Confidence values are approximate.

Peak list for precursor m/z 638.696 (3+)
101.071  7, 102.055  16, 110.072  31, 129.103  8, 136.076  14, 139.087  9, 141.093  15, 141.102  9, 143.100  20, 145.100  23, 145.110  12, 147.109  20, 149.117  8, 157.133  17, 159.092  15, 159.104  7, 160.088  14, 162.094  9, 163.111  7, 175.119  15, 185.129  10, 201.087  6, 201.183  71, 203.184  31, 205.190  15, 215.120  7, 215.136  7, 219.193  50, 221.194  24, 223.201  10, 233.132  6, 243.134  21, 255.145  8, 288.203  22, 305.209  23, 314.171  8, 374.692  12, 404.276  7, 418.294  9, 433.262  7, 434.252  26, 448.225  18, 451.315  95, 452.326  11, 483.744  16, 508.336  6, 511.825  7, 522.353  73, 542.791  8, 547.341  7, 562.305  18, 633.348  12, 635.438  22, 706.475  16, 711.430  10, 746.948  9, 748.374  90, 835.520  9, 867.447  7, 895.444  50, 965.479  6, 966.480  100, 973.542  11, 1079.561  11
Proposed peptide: (itraq8)-EQADFALEALAK(itraq8)
Probability: 50%
Other possibilities: (itraq8)-EQADFAIEALAK(itraq8) (50%)
The sequence fits with Ile and with Leu.
Measured neutral mass: 1913.066 Da
Marked peaks, assuming the first:
101.071  7 imm Q, 102.055  16 imm E, 110.072  31 unknown, 129.103  8 unknown, 136.076  14 unknown, 139.087  9 unknown, 141.093  15 unknown, 141.102  9 unknown, 143.100  20 unknown, 145.100  23 unknown, 145.110  12 unknown, 147.109  20 unknown, 149.117  8 unknown, 157.133  17 internal-AL-CO, 159.092  15 unknown, 159.104  7 unknown, 160.088  14 unknown, 162.094  9 unknown, 163.111  7 unknown, 175.119  15 unknown, 185.129  10 internal-AL, 201.087  6 internal-EA, 201.183  71 unknown, 203.184  31 unknown, 205.190  15 unknown, 215.120  7 unknown, 215.136  7 internal-LE-CO, 219.193  50 unknown, 221.194  24 unknown, 223.201  10 unknown, 233.132  6 unknown, 243.134  21 internal-LE, 255.145  8 unknown, 288.203  22 unknown, 305.209  23 intact tag, 314.171  8 internal-ALE, 374.692  12 unknown, 404.276  7 unknown, 418.294  9 unknown, 433.262  7 unknown, 434.252  26 b1, 448.225  18 unknown, 451.315  95 y1, 452.326  11 unknown, 483.744  16 unknown, 508.336  6 unknown, 511.825  7 unknown, 522.353  73 y2, 542.791  8 unknown, 547.341  7 unknown, 562.305  18 b2, 633.348  12 b3, 635.438  22 y3, 706.475  16 y4, 711.430  10 unknown, 746.948  9 unknown, 748.374  90 b4, 835.520  9 y5, 867.447  7 a5, 895.444  50 b5, 965.479  6 unknown, 966.480  100 b6, 973.542  11 unknown, 1079.561  11 b7

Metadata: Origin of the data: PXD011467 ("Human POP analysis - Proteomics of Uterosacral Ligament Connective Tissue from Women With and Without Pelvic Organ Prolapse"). Derived from Homo sapiens. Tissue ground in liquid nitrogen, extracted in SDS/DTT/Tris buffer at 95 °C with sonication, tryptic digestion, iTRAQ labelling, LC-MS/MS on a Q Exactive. Conditions of this sample: material: uterosacral ligament connective tissue. Protein digestion was performed with trypsin. Instrument for these spectra: Q Exactive.